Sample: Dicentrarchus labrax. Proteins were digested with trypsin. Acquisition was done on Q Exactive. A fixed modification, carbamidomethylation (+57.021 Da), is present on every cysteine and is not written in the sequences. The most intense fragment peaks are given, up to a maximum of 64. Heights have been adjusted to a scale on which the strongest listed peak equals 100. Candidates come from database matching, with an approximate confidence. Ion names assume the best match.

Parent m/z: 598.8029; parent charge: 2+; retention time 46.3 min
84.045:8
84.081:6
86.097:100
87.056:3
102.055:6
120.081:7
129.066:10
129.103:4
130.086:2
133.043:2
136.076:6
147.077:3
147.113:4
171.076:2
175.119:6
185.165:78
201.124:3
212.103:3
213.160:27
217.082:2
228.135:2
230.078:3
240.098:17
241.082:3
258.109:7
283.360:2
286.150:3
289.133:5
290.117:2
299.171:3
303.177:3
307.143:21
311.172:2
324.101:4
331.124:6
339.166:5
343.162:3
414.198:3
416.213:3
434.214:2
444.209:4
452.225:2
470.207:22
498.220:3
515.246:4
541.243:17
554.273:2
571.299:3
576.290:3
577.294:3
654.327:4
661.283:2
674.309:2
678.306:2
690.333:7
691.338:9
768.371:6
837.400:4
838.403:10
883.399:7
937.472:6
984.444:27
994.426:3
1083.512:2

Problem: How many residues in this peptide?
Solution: 10 residues long.

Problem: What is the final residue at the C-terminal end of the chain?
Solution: K, lysine.

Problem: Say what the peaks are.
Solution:
m/z 147.113: y_1 +K
m/z 307.143: y_2 +C
m/z 470.207: y_3 +Y
m/z 541.243: y_4 +A
m/z 654.327: y_5 +L
m/z 768.371: y_6 +N
m/z 883.399: y_7 +D
m/z 984.444: y_8 +T
m/z 1083.512: y_9 +V
m/z 213.160: b_2 +IV
m/z 129.103: y_1-H2O
m/z 130.086: y_1-NH3
m/z 289.133: y_2-H2O
m/z 290.117: y_2-NH3
m/z 185.165: a_2
m/z 201.124: internal VT
m/z 217.082: internal TD
m/z 228.135: internal NL
m/z 230.078: internal DN
m/z 299.171: internal NLA
m/z 324.101: internal YC
m/z 331.124: internal TDN
m/z 343.162: internal DNL
m/z 414.198: internal DNLA
m/z 444.209: internal TDNL
m/z 84.081: imm K-NH3
m/z 86.097: imm L/I
m/z 87.056: imm N
m/z 133.043: imm C(cam)
m/z 136.076: imm Y

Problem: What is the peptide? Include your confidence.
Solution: {"IVTDNLAYCK": "firm, 99%"}

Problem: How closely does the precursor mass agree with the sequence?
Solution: From the calculated m/z, 598.8026, an error of +0.4 ppm follows.

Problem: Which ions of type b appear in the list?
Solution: b2.